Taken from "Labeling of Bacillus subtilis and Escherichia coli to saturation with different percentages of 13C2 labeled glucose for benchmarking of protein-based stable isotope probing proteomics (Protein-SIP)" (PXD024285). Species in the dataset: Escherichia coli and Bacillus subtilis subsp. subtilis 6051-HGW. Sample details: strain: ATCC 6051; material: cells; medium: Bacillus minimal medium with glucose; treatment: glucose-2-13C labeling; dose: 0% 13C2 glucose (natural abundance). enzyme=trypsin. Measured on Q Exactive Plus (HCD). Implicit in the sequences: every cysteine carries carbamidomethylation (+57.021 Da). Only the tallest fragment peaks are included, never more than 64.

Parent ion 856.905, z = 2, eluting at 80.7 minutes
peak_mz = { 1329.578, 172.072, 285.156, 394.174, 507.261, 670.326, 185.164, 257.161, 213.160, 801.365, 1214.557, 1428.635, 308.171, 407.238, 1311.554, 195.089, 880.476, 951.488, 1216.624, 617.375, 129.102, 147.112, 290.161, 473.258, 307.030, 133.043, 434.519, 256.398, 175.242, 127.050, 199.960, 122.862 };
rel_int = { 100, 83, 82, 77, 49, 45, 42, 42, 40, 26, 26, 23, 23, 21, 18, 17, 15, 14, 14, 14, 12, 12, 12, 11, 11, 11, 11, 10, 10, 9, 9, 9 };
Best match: GNIVDGDQIMYICSK
Probability: 0.99
PTMs: only the fixed ones
Monoisotopic mass: 1711.7909 Da
Matched intensity: 77%
Protein match: Phosphoglucosamine mutase (glmM, O34824)
Taxon: Bacillus subtilis
Fragment matches:
- 1329.578: y11
- 172.072: b2
- 285.156: b3
- 394.174: y3
- 507.261: y4
- 670.326: y5
- 185.164: int. IV-CO
- 257.161: a3
- 213.160: int. IV
- 801.365: y6
- 1214.557: y10
- 1428.635: y12
- 1311.554: y11-H2O
- 129.102: y1-H2O
- 147.112: y1
- 133.043: Imm-C(cam)